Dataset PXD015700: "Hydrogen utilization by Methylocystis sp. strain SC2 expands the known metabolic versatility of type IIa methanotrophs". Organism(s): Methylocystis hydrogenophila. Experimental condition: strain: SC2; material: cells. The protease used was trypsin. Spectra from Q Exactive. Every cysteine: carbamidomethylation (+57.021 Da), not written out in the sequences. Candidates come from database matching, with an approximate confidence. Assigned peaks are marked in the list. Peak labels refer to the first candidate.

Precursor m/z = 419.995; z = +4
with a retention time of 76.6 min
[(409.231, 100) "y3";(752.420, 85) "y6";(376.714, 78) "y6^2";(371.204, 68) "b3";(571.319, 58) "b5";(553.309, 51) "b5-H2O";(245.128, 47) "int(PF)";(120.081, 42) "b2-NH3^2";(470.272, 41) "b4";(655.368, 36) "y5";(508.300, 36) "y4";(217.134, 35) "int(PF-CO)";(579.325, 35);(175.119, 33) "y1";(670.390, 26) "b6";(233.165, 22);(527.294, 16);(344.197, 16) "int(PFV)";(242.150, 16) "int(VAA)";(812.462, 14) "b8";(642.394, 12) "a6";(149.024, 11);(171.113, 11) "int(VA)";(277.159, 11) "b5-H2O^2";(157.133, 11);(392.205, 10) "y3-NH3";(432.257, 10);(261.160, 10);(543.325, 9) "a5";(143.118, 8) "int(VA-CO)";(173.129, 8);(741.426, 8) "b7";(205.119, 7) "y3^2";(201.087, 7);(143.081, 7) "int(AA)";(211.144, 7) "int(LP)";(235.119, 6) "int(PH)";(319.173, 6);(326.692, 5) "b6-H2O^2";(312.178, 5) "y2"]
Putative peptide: RVDVTVAALPFVPHR [0.99]
Calculated monoisotopic mass: 1675.9522 Da | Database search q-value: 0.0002 | Source protein: aminomethyltransferase (gcvT, A0A3G8M857) | Residues whose order the peaks leave open: R1-D3